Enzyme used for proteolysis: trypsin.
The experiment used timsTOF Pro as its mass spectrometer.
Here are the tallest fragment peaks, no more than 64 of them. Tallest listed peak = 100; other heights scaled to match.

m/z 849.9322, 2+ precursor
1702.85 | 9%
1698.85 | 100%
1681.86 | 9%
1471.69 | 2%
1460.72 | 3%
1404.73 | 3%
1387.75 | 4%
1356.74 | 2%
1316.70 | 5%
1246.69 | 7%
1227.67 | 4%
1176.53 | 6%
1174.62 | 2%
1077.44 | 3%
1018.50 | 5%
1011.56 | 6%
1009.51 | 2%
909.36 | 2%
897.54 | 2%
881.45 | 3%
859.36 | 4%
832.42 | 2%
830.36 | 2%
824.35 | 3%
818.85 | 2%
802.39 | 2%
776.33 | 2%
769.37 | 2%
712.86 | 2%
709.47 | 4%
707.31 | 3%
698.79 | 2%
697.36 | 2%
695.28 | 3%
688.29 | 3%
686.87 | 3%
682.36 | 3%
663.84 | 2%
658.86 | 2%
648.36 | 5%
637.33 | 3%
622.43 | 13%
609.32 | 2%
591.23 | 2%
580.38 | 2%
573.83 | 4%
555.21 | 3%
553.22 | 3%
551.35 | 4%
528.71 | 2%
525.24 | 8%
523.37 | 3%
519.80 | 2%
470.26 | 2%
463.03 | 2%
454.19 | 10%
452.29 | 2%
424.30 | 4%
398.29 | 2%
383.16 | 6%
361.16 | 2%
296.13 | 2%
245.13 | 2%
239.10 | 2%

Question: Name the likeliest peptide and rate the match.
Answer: VKPVVVSMGNYAASGGY, 99%

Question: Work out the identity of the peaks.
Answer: 239.10 (y2); 296.13 (y3); 383.16 (y4); 424.30 (b4); 454.19 (y5); 523.37 (b5); 525.24 (y6); 622.43 (b6); 658.86 (b13(2+)); 688.29 (y7); 709.47 (b7); 859.36 (y9); 897.54 (b9); 1011.56 (b10); 1077.44 (y11); 1174.62 (b11); 1176.53 (y12); 1227.67 (b12-18); 1316.70 (b13); 1471.69 (y15)

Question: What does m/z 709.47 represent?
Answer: m/z 709.47, ion b7, the first 7 residues (VKPVVVS), charge 1+.